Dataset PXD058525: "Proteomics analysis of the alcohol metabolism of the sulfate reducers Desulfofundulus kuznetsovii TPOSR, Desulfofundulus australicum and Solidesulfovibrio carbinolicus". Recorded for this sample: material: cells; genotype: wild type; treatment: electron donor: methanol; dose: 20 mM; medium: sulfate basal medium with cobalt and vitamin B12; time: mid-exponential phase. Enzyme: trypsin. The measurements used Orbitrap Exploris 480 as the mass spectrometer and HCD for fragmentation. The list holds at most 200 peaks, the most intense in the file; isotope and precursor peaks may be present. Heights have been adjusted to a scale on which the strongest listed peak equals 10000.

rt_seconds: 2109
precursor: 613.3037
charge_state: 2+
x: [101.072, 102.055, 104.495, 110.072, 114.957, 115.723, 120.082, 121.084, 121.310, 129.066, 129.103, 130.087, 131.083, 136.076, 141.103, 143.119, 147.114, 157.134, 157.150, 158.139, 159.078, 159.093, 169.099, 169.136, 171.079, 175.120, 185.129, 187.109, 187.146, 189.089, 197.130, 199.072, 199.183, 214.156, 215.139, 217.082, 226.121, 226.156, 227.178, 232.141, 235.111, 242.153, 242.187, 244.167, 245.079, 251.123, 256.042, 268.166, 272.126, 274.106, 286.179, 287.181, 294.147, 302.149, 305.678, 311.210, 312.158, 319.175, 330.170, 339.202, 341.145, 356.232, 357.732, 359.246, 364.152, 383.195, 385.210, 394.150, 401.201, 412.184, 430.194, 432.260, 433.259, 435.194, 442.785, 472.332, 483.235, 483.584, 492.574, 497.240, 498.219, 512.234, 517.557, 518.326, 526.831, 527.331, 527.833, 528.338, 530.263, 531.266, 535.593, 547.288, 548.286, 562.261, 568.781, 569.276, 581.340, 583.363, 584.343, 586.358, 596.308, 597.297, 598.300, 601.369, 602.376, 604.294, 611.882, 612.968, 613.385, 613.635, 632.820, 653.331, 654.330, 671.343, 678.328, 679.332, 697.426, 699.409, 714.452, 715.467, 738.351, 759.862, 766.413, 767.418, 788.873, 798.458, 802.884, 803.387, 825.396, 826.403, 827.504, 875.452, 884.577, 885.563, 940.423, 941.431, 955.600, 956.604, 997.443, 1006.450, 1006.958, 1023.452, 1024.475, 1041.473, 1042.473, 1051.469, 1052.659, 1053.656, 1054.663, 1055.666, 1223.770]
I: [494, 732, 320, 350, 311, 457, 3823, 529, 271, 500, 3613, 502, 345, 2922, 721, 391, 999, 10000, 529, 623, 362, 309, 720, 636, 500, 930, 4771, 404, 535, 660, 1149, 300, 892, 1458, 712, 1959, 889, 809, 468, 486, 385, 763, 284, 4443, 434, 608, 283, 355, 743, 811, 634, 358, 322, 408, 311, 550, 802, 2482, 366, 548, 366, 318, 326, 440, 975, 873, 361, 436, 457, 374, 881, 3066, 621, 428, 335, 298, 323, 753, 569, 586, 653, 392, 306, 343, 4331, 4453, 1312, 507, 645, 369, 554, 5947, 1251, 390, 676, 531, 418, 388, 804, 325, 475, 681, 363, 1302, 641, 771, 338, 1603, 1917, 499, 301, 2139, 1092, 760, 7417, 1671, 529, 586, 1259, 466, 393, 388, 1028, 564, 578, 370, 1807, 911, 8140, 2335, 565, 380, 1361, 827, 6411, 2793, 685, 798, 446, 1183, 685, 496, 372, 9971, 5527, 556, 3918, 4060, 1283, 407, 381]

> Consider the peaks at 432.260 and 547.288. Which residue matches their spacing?
The two peaks differ by 115.028; this matches aspartate (D), residue mass 115.027.

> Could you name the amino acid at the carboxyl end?
It is arginine (R).

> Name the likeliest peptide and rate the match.
ALTDFMDISGR
P(correct): 99%
Alternatives: none found

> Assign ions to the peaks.
120.08 [imm F], 121.08 [imm F isotope], 157.13 [a2], 158.14 [a2 isotope], 175.12 [y1], 185.13 [b2], 187.15 [int. LT-28], 189.09 [int. TD-28], 197.13 [int. LT-18], 199.07 [int. TD-18], 215.14 [int. LT], 217.08 [int. TD], 232.14 [y2], 268.17 [b3-18], 286.18 [b3], 302.15 [y3-17], 312.16 [int. LTD-18], 319.18 [y3], 330.17 [int. LTD], 364.15 [int. TDF], 383.20 [b4-18], 401.20 [b4], 432.26 [y4], 433.26 [y4 isotope], 512.23 [y9-18(2+)], 530.26 [b5-18], 531.27 [b5-18 isotope], 547.29 [y5], 548.29 [y5 isotope], 568.78 [y10-18(2+)], 604.29 [precursor-18(2+)], 678.33 [y6], 679.33 [y6 isotope], 825.40 [y7], 826.40 [y7 isotope], 940.42 [y8], 941.43 [y8 isotope], 1023.45 [y9-18], 1041.47 [y9], 1042.47 [y9 isotope], 1051.47 [b10]

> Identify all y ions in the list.
y1, y2, y3, y4, y5, y6, y7, y8 and y9.

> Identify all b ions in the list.
b2, b3, b4 and b10.

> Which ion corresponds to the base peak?
Assignment for m/z 157.134: a2, i.e. the first 2 residues (AL), charge 1+, minus CO.

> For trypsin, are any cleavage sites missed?
No, none.